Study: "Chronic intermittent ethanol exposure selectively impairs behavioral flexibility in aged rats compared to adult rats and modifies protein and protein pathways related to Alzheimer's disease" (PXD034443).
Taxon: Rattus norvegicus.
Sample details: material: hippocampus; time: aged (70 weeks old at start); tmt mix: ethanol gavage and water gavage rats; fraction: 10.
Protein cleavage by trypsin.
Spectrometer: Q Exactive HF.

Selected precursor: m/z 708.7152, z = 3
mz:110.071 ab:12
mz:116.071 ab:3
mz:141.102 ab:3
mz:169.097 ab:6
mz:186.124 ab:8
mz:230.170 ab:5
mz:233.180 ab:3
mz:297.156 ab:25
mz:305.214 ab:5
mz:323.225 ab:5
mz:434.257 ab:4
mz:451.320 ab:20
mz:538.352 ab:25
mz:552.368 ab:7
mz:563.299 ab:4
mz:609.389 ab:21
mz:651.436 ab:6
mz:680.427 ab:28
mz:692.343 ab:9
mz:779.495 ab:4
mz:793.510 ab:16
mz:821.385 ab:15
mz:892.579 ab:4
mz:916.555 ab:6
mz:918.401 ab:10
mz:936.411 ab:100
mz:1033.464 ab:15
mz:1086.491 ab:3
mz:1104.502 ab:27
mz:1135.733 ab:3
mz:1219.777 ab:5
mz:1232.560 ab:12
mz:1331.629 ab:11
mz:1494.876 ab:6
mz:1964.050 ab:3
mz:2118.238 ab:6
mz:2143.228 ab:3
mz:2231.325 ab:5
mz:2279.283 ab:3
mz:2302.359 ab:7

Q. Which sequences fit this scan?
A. [TMTpro]-EEEEDPAQVLAASK[TMTpro] (confidence 99%)

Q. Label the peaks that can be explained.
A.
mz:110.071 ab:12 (unassigned)
mz:116.071 ab:3 (unassigned)
mz:141.102 ab:3 (int(PA-CO))
mz:169.097 ab:6 (int(PA))
mz:186.124 ab:8 (unassigned)
mz:230.170 ab:5 (unassigned)
mz:233.180 ab:3 (unassigned)
mz:297.156 ab:25 (int(PAQ))
mz:305.214 ab:5 (intact tag)
mz:323.225 ab:5 (unassigned)
mz:434.257 ab:4 (b1)
mz:451.320 ab:20 (y1)
mz:538.352 ab:25 (y2)
mz:552.368 ab:7 (unassigned)
mz:563.299 ab:4 (b2)
mz:609.389 ab:21 (y3)
mz:651.436 ab:6 (unassigned)
mz:680.427 ab:28 (y4)
mz:692.343 ab:9 (b3)
mz:779.495 ab:4 (unassigned)
mz:793.510 ab:16 (y5)
mz:821.385 ab:15 (b4)
mz:892.579 ab:4 (y6)
mz:916.555 ab:6 (unassigned)
mz:918.401 ab:10 (b5-H2O)
mz:936.411 ab:100 (b5)
mz:1033.464 ab:15 (b6)
mz:1086.491 ab:3 (b7-H2O)
mz:1104.502 ab:27 (b7)
mz:1135.733 ab:3 (unassigned)
mz:1219.777 ab:5 (unassigned)
mz:1232.560 ab:12 (b8)
mz:1331.629 ab:11 (b9)
mz:1494.876 ab:6 (unassigned)
mz:1964.050 ab:3 (unassigned)
mz:2118.238 ab:6 (unassigned)
mz:2143.228 ab:3 (unassigned)
mz:2231.325 ab:5 (unassigned)
mz:2279.283 ab:3 (unassigned)
mz:2302.359 ab:7 (unassigned)

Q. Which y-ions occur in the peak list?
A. y1, y2, y3, y4, y5 and y6.

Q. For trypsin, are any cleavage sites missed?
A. Zero.

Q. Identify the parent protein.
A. Ubiquitin carboxyl-terminal hydrolase (Mindy2, A0ABK0M6W4), residues 197 to 210 (not unique: other genes encoding it, 1).